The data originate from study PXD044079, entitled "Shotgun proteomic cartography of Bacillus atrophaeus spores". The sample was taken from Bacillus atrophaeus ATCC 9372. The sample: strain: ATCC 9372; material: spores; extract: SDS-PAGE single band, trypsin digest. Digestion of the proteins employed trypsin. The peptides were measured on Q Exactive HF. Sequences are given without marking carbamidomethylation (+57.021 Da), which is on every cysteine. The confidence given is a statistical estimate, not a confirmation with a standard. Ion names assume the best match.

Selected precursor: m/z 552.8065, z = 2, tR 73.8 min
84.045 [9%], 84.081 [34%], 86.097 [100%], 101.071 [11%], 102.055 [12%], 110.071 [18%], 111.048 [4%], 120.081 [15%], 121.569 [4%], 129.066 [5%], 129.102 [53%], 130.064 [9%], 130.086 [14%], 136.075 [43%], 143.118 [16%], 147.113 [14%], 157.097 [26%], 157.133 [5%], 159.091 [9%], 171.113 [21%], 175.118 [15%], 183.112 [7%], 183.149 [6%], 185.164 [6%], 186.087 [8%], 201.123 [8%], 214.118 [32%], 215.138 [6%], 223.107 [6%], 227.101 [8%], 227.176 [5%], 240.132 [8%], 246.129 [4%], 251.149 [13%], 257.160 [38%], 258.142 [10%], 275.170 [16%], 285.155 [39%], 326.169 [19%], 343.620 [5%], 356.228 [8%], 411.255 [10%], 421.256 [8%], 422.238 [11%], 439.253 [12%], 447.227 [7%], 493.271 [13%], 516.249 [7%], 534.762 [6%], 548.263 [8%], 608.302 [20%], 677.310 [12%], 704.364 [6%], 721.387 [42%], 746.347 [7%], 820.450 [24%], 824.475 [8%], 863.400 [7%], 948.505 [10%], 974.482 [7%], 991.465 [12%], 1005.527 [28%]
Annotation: [(147.113, "y(1) +K"), (275.170, "y(2) +Q"), (422.238, "y(3) +F"), (493.271, "y(4) +A"), (608.302, "y(5) +D"), (721.387, "y(6) +I"), (820.450, "y(7) +V"), (948.505, "y(9) +GA"), (1005.527, "y(10) +G"), (157.097, "b(2) +VG"), (214.118, "b(3) +G"), (285.155, "b(4) +A"), (130.086, "y(1)-NH3"), (257.160, "y(2)-H2O"), (258.142, "y(2)-NH3"), (704.364, "y(6)-NH3"), (129.102, "a(2)"), (129.066, "internal GA"), (143.118, "internal AV-CO"), (171.113, "internal AV"), (186.087, "internal GGA"), (84.045, "Imm-Q-NH3"), (84.081, "Imm-K-NH3"), (86.097, "Imm-L/I"), (101.071, "Imm-Q"), (120.081, "Imm-F")]
Top candidate: VGGAVIDAFQK (near certain)
Modifications: none
Elemental formula: C50H81N13O15
Calculated monoisotopic mass: 1103.5975 Da
Error: +0.8 ppm
Matched intensity: 64%
Species: Bacillus atrophaeus
Measured neutral mass: 1103.598 Da